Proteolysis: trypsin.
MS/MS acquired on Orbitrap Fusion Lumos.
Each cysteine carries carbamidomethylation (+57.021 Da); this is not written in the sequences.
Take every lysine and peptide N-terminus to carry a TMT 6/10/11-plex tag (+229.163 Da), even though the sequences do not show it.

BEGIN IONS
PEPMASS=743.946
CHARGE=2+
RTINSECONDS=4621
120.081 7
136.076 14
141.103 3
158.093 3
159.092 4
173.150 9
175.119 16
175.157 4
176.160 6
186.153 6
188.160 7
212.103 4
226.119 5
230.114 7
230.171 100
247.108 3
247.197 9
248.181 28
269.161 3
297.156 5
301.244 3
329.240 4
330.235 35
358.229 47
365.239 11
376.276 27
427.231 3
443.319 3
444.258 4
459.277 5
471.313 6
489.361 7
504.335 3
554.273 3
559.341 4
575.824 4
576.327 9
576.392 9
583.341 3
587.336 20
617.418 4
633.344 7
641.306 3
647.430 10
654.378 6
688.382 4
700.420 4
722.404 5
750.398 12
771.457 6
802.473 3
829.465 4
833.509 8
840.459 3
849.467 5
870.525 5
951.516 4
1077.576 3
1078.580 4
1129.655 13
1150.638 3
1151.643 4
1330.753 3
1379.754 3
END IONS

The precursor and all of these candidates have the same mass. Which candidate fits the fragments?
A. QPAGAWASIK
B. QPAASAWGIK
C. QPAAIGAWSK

Candidate A. Matched ions (b and y): 10 for A, 4 for B and 3 for C.

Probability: 99%
Ions assigned: 376.28 y1; 489.36 y2; 576.39 y3; 647.43 y4; 833.51 y5; 1129.66 y9; 358.23 b1; 583.34 b4; 654.38 b5; 840.46 b6; 330.24 a1; 226.12 internal PAG; 297.16 internal PAGA; 554.27 internal PAGAWA; 159.09 imm W; 230.17 intact tag